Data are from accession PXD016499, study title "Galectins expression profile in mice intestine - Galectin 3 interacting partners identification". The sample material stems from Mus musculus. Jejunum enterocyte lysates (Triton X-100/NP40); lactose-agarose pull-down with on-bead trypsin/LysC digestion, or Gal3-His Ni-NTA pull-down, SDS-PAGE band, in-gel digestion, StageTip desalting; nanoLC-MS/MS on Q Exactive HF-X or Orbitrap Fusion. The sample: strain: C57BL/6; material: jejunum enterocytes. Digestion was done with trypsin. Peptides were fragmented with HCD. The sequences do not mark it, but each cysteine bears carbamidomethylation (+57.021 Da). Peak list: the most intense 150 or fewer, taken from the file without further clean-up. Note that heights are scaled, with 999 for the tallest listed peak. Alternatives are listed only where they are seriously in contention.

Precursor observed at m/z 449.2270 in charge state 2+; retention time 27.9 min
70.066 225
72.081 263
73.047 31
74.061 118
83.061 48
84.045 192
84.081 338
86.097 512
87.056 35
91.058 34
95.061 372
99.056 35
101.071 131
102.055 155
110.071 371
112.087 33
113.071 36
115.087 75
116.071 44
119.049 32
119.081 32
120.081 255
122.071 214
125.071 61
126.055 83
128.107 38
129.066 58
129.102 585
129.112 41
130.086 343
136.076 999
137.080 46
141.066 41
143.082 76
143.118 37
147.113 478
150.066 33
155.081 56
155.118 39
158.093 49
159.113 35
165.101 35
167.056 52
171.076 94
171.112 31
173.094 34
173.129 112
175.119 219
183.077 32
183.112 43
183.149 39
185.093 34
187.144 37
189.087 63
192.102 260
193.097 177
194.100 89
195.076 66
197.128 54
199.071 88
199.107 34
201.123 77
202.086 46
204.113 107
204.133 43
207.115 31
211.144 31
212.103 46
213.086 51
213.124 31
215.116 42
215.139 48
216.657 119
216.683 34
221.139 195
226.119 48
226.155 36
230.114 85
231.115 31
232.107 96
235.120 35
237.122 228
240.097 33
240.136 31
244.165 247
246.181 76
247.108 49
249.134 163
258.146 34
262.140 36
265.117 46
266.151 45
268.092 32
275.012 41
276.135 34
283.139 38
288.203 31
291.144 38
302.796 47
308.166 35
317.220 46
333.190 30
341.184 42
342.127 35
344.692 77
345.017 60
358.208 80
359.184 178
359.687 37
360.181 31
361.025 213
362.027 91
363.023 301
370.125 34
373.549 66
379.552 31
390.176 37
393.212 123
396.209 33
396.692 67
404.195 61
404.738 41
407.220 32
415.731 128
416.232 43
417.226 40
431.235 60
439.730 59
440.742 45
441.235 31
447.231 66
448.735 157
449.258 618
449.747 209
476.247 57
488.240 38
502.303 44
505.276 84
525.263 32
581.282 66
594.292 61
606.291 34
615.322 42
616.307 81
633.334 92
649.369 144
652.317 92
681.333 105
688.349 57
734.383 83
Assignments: 147.113: y(1) +K, 244.165: y(2) +P, 358.208: y(3) +N, 505.276: y(4) +F, 633.334: y(5) +Q, 734.383: y(6) +T, 265.117: b(2) +YT, 129.102: y(1)-H2O, 130.086: y(1)-NH3, 226.155: y(2)-H2O, 341.184: y(3)-NH3, 616.307: y(5)-NH3, 359.184: y(6)-NH3++, 247.108: b(2)-H2O, 237.122: a(2), 390.176: int(QFN), 70.066: immonium P, 74.061: immonium T, 84.045: immonium Q-NH3, 84.081: immonium K-NH3, 87.056: immonium N, 101.071: immonium Q, 120.081: immonium F, 136.076: immonium Y, 137.080: immonium Y isotope, 359.687: y(6)-NH3++ isotope
Best match: YTQFNPK [99%]
Modifications: none
Molecular formula: C42H60N10O12
Mass error: +0.3 ppm
Matched intensity: 34%
Species: Mus musculus
Measured neutral mass: 896.439 Da
Residues whose order the peaks leave open: none